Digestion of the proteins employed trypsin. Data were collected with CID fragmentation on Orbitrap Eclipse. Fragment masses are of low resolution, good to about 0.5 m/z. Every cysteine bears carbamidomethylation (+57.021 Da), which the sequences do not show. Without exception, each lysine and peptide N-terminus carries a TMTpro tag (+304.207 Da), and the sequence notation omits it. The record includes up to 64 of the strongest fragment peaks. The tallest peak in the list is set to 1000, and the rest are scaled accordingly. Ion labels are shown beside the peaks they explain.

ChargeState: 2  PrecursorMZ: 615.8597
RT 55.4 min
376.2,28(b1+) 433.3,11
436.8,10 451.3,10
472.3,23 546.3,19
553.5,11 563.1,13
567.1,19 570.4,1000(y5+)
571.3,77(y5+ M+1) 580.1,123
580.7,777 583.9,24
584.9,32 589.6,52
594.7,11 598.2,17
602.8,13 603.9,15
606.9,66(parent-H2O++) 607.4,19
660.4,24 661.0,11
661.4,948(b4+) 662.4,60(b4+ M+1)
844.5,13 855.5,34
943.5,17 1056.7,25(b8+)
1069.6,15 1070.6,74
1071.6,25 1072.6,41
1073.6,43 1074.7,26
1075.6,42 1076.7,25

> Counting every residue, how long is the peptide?
A total of 9 residues.

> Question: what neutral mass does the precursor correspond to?
Subtract 1.00728 from the m/z and multiply the result by 2: 1229.705 Da.

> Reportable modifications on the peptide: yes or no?
Nope.

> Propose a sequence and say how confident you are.
- AGIDPNAIR: 99%

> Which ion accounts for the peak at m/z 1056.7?
The peak at m/z 1056.7 is b8+: the first 8 residues (AGIDPNAI), charge 1+.